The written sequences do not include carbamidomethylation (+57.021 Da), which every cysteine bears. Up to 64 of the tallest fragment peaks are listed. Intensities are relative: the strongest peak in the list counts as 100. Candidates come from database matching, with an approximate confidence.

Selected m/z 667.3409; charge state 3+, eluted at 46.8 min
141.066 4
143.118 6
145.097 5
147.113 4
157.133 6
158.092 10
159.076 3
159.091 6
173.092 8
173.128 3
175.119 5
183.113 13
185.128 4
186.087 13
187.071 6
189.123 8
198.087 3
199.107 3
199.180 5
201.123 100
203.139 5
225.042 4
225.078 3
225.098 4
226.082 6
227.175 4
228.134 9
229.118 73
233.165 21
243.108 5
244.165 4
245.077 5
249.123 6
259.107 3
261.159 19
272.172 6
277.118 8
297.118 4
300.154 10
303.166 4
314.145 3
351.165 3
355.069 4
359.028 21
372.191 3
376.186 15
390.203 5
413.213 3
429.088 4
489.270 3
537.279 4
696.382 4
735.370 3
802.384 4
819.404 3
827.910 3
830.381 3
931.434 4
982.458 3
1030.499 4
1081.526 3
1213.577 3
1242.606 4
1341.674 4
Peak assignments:
189.12	y2
303.17	y3
1213.58	y11
229.12	b2
376.19	b3
489.27	b4
1341.67	b12
413.21	y4-H2O
1081.53	b10-NH3
201.12	a2
314.15	internal QNA
372.19	internal EFL-H2O
390.20	internal EFL
Putative peptide: VEFLLNAHSSKDEVQNAV
Probability correct: 90%
Formula: C87H138N24O30
Mass error: -0.1 ppm
Matched intensity: 43%
Bond coverage: 7 of 17
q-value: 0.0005
Organism: Homo sapiens
Residues the ladder does not order: V1-E2, L5-A7, H8-D12, E13-Q15, A17-V18

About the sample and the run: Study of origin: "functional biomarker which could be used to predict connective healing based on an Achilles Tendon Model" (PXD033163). Sample species: Homo sapiens. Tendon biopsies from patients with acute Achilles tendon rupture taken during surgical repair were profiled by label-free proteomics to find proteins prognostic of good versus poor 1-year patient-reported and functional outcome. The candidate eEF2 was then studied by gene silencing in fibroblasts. Sample conditions: material: Achilles tendon biopsy; clinical group: acute Achilles tendon rupture; method: C18 nanoLC, Q Exactive HF, data-dependent HCD. Digestion protease: trypsin. These are HCD spectra.